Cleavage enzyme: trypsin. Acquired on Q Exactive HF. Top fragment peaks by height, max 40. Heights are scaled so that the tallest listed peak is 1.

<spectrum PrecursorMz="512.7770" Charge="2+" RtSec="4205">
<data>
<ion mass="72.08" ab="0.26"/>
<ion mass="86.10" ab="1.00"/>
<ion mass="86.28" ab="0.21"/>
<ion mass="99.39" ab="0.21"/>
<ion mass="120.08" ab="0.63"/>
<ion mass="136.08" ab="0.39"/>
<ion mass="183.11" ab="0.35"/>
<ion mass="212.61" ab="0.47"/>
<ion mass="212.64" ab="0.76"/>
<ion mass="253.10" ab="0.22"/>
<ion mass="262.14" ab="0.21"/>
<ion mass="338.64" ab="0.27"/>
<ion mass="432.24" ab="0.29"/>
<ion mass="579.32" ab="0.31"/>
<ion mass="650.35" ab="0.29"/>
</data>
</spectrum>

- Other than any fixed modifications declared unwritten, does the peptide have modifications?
  Yes - acetylation on K6.

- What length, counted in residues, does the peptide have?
  It contains 8 residues.

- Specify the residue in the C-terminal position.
  K (lysine).

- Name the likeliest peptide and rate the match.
  - LNFAFK[Acetyl]DK (confident)

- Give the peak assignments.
    86.10 immonium L/I
  120.08 immonium F
  579.32 y4
  650.35 y5
  432.24 y3
  262.14 y2

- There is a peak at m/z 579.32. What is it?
  The ion y4 gives the peak at m/z 579.32; it corresponds to the last 4 residues (FKDK), charge 1+.

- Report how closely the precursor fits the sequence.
  By calculation the m/z is 512.7767, which means an error of +0.5 ppm.

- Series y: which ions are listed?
  y2, y3, y4 and y5.